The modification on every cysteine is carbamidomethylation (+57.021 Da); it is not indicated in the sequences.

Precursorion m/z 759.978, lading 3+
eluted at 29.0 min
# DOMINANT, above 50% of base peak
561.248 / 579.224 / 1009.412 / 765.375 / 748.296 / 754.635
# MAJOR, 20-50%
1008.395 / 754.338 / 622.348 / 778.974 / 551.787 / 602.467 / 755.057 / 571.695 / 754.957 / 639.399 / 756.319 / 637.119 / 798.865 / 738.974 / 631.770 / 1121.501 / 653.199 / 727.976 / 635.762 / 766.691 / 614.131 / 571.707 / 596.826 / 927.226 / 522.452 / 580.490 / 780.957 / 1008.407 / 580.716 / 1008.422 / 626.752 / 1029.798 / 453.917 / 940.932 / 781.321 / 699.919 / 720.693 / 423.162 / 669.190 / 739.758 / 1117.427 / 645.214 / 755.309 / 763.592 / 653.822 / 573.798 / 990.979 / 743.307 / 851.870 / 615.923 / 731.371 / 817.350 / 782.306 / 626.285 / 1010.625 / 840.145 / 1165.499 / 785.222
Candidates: {"GNHETDNM[+15.9949]NQIY[+79.9663]GFEGEVK": "possible, 60%"}
Interpreted peaks: 561.248 -> y9++; 579.224 -> b10++; 765.375 -> y7; 1121.501 -> y9; 635.762 -> b11++; 1008.407 -> y8; 626.752 -> b11-H2O++

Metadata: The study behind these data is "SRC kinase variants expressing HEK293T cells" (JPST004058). The material is from Homo sapiens. Conditions of this sample: strain: HEK293T; material: cell lysate; extract: TiO2 phosphopeptide enrichment. The peptides result from digestion with trypsin.